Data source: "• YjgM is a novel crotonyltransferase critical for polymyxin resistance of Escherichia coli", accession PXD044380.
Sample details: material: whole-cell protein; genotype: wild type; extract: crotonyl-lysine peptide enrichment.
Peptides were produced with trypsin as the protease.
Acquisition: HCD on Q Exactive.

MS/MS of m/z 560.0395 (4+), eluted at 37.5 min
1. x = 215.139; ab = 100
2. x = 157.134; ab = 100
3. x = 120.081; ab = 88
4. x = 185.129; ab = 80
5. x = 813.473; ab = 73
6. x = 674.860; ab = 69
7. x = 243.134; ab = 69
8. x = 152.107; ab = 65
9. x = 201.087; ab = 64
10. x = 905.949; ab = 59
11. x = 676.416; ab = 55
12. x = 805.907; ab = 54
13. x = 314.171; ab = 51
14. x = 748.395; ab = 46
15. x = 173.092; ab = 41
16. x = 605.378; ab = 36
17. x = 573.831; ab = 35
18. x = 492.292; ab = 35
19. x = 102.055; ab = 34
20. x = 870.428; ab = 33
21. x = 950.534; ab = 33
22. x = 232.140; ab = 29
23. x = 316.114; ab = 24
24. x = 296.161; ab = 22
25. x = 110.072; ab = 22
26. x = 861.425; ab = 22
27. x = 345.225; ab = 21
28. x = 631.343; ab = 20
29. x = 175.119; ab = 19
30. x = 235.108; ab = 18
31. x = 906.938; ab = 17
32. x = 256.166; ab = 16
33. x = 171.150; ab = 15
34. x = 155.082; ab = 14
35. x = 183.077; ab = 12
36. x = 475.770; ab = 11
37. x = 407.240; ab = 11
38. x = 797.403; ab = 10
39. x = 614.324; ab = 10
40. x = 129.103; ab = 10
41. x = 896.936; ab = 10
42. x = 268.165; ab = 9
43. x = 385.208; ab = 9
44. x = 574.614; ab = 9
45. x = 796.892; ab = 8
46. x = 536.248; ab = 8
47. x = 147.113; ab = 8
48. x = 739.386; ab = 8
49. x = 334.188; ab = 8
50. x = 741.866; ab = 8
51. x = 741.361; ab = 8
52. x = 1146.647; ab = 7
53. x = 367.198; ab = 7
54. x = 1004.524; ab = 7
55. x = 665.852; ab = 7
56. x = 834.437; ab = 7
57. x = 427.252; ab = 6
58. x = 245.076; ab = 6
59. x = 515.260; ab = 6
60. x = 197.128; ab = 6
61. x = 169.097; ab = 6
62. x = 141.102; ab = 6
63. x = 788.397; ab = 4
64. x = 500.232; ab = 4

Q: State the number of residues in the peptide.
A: Length: 19 residues.

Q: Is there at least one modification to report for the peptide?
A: Yes. Present: crotonylation on K11.

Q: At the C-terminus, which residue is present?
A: It is arginine (R).

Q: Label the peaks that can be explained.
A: 175.12 is y1 +R | 232.14 is y2 +G | 345.23 is y3 +L | 492.29 is y4 +F | 605.38 is y5 +L | 676.42 is y6 +A | 813.47 is y7 +H | 407.24 is y7++ | 950.53 is y8 +H | 475.77 is y8++ | 1146.65 is y9 +K[+68.0262] | 573.83 is y9++ | 631.34 is y10++ +D | 674.86 is y11++ +S | 748.40 is y12++ +F | 805.91 is y13++ +D | 870.43 is y14++ +E | 905.95 is y15++ +A | 243.13 is b2 +IE | 314.17 is b3 +A | 427.25 is b4 +L | 665.85 is y11-H2O++ | 739.39 is y12-H2O++ | 861.43 is y14-H2O++ | 896.94 is y15-H2O++ | 296.16 is b3-H2O | 215.14 is a2 | 157.13 is int(AL-CO) | 173.09 is int(EA-CO) | 183.08 is int(EA-H2O) | 185.13 is int(AL) | 201.09 is int(EA) | 235.11 is int(FS) | 245.08 is int(ED) | 256.17 is int(ALA) | 316.11 is int(AED) | 334.19 is int(K[+68.0262]H) | 385.21 is int(EALA) | 536.25 is int(SDK[+68.0262]H) | 102.06 is imm(E) | 110.07 is imm(H) | 120.08 is imm(F)

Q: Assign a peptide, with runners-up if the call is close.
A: {"IEALAEDFSDK[+68.0262]HHALFLGR": "high, 99%"}

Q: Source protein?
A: Glutamine--fructose-6-phosphate aminotransferase [isomerizing] (glmS, Q8XEG2), residues 455 to 473.

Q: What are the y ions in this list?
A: y1, y2, y3, y4, y5, y6, y7, y8, y9, y10, y11, y12, y13, y14 and y15.